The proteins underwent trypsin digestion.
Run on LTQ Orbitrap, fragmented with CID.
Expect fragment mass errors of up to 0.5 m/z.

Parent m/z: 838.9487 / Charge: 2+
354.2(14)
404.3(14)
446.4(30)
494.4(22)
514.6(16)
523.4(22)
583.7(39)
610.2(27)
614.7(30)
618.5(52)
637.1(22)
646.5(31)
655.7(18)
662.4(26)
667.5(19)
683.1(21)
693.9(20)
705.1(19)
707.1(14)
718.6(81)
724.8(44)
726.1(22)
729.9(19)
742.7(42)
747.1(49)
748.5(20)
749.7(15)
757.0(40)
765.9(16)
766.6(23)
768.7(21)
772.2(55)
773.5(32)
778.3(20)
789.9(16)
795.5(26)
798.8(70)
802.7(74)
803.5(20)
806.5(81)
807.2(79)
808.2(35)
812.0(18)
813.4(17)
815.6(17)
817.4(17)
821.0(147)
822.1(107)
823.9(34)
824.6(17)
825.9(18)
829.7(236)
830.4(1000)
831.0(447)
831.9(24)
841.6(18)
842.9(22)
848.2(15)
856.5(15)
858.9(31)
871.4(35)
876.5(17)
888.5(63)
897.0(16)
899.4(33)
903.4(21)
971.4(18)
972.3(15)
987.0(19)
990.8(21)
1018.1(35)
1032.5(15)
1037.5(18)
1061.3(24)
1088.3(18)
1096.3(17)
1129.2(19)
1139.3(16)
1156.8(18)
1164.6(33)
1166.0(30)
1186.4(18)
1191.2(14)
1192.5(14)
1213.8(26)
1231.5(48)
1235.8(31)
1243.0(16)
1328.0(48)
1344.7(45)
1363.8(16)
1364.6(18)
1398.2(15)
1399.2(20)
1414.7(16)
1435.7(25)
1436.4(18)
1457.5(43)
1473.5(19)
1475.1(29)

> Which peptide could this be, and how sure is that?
{"QLAEAFENKTVLEGK": "near certain, 99%"}

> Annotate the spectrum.
y4+ = 446.4, y11++ = 618.5, y6+ = 646.5, y13++ = 718.6, precursor-H2O++ = 830.4, y8-NH3+ = 871.4, y8+ = 888.5, b8+ = 903.4, y10+ = 1164.6, b11+ = 1231.5, y11+ = 1235.8, b12+ = 1344.7, y13+ = 1435.7

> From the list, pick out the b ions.
b8, b11 and b12.

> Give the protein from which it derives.
4-hydroxy-3-methylbut-2-enyl diphosphate reductase (ispH, A0A2A5TA71), residues 403 to 417.